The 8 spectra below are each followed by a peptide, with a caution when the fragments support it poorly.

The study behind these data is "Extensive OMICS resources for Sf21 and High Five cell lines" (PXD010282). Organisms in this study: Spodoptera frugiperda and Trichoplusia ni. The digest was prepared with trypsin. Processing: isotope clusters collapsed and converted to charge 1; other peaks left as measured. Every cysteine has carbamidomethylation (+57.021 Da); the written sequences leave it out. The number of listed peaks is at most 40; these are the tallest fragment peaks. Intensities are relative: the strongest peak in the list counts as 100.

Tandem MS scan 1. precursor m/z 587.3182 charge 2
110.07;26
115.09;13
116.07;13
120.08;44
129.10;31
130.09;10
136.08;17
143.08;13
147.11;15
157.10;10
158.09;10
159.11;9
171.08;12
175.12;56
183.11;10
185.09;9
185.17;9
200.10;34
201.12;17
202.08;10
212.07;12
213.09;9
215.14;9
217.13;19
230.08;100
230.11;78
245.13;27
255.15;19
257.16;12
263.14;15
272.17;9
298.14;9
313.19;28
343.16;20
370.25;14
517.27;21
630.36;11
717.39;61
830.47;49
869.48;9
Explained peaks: 175.12 [y1 +R]; 272.17 [y2 +P]; 517.27 [y5 +SSA]; 630.36 [y6 +L]; 717.39 [y7 +S]; 830.47 [y8 +L]; 230.08 [b2 +DN]; 343.16 [b3 +I]; 158.09 [y1-NH3]; 255.15 [y2-NH3]; 212.07 [b2-H2O]; 202.08 [a2]; 183.11 [int(LS-H2O)]; 201.12 [int(LS)]
Putative peptide: DNILSLSSAPR selected as M+1
P(correct): 99%
Matched intensity: 45%

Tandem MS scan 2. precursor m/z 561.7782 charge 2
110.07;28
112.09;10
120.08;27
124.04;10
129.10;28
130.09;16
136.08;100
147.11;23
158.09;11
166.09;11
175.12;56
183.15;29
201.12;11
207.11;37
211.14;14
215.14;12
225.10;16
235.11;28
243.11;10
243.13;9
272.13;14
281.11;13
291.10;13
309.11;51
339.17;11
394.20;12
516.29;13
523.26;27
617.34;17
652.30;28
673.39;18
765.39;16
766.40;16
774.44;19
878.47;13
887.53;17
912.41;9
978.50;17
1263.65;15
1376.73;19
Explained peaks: 147.11 [y1 +K]; 912.41 [y7]; 211.14 [b2 +PL]; 129.10 [y1-H2O]; 130.09 [y1-NH3]; 183.15 [a2]; 120.08 [imm F]
Putative peptide: PLEEVTCFK
P(correct): 35%
Next best: IENFIDENK selected as M+1 (10%)
The evidence is split between these peptides.

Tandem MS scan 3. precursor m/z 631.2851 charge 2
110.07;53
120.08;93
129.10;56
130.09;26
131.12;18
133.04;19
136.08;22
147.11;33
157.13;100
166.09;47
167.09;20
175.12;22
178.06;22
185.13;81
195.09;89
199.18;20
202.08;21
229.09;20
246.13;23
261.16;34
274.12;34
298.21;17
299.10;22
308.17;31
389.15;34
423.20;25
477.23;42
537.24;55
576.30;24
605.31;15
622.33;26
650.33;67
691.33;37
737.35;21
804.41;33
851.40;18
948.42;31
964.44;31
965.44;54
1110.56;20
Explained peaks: 166.09 [y1 +F]; 195.09 [b2 +GH]; 308.17 [b3 +L]; 423.20 [b4 +D]; 537.24 [b5 +N]; 650.33 [b6 +I]; 737.35 [b7 +S]; 851.40 [b8 +N]; 965.44 [b9 +N]; 948.42 [b9-NH3]; 167.09 [a2]; 622.33 [a6]; 202.08 [int(SN)]; 229.09 [int(NN)]; 110.07 [imm H]; 120.08 [imm F]
Putative peptide: GHLDNISNNMF
P(correct): 99%
Matched intensity: 46%

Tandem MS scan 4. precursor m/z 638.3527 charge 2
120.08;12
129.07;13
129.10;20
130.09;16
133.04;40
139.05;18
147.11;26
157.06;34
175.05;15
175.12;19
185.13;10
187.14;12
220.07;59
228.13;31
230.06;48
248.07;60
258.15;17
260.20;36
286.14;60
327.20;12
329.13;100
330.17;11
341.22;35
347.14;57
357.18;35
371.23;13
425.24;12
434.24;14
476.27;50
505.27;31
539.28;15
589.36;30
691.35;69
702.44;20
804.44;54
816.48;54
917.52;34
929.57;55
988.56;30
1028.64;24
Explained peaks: 175.12 [y1 +R]; 434.24 [y4 +TSA]; 505.27 [y5 +A]; 691.35 [y6 +W]; 804.44 [y7 +L]; 917.52 [y8 +L]; 988.56 [y9 +A]; 286.14 [b3 +DGL]; 357.18 [b4 +A]; 258.15 [a3]
Putative peptide: DGLALLWATSAR selected as M+2
P(correct): 99%
Matched intensity: 28%; From protein: Prolactin regulatory element-binding protein (LOC118273438, A0A2H1VXU2)

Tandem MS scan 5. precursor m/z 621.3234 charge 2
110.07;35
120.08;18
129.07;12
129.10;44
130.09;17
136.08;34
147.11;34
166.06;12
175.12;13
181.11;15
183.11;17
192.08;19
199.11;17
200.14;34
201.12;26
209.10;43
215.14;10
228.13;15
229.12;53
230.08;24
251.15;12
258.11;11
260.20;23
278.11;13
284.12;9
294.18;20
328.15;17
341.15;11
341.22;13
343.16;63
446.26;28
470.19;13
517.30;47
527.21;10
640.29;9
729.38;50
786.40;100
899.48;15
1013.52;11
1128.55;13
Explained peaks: 147.11 [y1 +K]; 260.20 [y2 +L]; 446.26 [y4 +GE]; 517.30 [y5 +A]; 729.38 [y7 +PD]; 786.40 [y8 +G]; 899.48 [y9 +L]; 1013.52 [y10 +N]; 1128.55 [y11 +D]; 229.12 [b2 +ID]; 343.16 [b3 +N]; 129.10 [y1-H2O]; 130.09 [y1-NH3]; 201.12 [a2]; 129.07 [int(AG)]; 200.14 [int(NL-CO)]; 228.13 [int(NL)]; 230.08 [int(DN)]; 258.11 [int(AGE)]; 284.12 [int(PDA)]; 341.15 [int(GPDA)]; 470.19 [int(PDAGE)]
Putative peptide: IDNLGPDAGELK
P(correct): 99%
Matched intensity: 67%

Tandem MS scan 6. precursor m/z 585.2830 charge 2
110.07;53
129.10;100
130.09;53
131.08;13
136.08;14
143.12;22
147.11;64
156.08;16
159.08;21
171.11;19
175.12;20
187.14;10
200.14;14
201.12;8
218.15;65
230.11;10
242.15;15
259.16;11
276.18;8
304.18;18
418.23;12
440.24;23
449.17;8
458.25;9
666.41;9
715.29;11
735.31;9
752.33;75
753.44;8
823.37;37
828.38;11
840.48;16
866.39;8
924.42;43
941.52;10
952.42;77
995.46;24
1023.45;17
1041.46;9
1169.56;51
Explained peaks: 147.11 [y1 +K]; 218.15 [y2 +A]; 418.23 [y4 +AE]; 866.39 [y8]; 304.18 [b2 +RF]; 752.33 [b6]; 823.37 [b7 +A]; 952.42 [b8 +E]; 1023.45 [b9 +A]; 129.10 [y1-H2O]; 130.09 [y1-NH3]; 200.14 [y2-H2O]; 201.12 [y2-NH3]; 995.46 [y9-H2O]; 735.31 [b6-NH3]; 276.18 [a2]; 924.42 [a8]; 1169.56 [precursor]; 449.17 [int(P[Oxidation]GYD)]; 136.08 [imm Y]
Putative peptide: RFP[Oxidation]GYDAEAK
P(correct): 70%

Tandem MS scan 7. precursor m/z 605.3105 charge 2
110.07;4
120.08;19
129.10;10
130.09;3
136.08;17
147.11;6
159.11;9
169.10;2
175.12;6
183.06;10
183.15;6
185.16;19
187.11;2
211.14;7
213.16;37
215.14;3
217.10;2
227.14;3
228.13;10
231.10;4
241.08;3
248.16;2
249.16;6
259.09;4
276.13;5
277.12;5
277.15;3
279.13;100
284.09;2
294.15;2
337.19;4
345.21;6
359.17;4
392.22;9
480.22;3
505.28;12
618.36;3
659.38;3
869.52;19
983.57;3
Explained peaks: 147.11 [y1 +K]; 337.19 [y2 +W[Trp->Kynurenin]]; 505.28 [y4 +PA]; 618.36 [y5 +L]; 259.09 [b2 +EE]; 129.10 [y1-H2O]; 130.09 [y1-NH3]; 241.08 [b2-H2O]; 231.10 [a2]; 120.08 [imm F]
Putative peptide: EEFSVLPAW[Trp->Kynurenin]K
P(correct): 75%

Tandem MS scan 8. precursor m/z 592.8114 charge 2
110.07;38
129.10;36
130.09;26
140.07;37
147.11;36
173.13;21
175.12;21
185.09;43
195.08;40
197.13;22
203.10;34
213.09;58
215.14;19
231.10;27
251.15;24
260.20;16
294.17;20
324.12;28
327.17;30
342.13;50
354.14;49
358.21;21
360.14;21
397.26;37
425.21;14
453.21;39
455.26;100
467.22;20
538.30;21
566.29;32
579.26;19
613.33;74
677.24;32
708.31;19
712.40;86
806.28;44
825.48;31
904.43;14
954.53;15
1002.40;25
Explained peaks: 147.11 [y1 +K]; 260.20 [y2 +I]; 397.26 [y3 +H]; 613.33 [y5 +SE]; 712.40 [y6 +V]; 825.48 [y7 +I]; 954.53 [y8 +E]; 231.10 [b2 +ET]; 360.14 [b3 +E]; 129.10 [y1-H2O]; 130.09 [y1-NH3]; 213.09 [b2-H2O]; 342.13 [b3-H2O]; 203.10 [a2]; 251.15 [int(HI)]; 354.14 [int(SEH)]; 453.21 [int(VSEH)]; 467.22 [int(SEHI)]; 110.07 [imm H]
Putative peptide: ETEIVSEHIK
P(correct): 99%
Matched intensity: 54%; From protein: Serine/arginine repetitive matrix protein 2 (LOC118270277, A0A9R0EKP6)